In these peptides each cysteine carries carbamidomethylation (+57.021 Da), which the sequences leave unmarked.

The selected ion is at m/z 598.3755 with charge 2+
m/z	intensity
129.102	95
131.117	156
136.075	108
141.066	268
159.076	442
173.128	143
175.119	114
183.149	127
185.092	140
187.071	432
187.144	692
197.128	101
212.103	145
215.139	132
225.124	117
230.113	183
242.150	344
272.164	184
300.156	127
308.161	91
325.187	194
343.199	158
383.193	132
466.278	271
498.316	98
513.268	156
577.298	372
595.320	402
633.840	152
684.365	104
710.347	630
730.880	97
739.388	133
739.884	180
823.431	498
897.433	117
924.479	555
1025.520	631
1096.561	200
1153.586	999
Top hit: SIPLQGAVLIGK
Match confidence: low
Identified fragments:
498.316  y10++
129.102  y1-H2O
173.128  a2
Another precursor seems to contribute: GELQTIGATTLDEYRK (3+), giving b2 187.071, b3 300.156, y3 466.278, y4 595.320, y5 710.347, y6 823.431, y7 924.479, y8 1025.520, y9 1096.561, y10 1153.586

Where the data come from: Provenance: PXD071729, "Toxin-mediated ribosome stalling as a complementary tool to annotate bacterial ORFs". The analysed material came from Mycobacterium tuberculosis H37Rv. Protease used: trypsin. Tandem mass spectra were obtained on Orbitrap Eclipse.